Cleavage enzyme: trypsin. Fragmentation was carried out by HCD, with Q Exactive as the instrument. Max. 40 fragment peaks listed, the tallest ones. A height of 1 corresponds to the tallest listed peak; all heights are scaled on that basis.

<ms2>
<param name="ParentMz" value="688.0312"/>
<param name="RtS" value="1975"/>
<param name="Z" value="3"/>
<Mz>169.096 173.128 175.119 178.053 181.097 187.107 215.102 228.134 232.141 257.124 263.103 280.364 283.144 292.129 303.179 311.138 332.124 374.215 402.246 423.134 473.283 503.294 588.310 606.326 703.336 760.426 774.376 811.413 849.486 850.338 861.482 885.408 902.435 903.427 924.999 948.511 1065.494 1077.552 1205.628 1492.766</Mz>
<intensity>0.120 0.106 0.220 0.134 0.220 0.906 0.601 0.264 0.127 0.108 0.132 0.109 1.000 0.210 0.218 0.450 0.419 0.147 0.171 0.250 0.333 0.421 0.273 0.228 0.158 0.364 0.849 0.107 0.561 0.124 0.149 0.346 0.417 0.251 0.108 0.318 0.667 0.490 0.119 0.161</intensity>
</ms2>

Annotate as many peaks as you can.
ion	m/z
y1 +R	175.119
y2 +Q	303.179
y3 +V	402.246
y4 +T	503.294
y7 +GSL	760.426
y8 +T	861.482
y9 +S	948.511
y10 +E	1077.552
b2 +DV	215.102
a2	187.107

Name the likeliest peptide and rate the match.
{"DVVQQSSLKESTGSLTVQR": 0.99}

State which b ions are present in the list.
b2.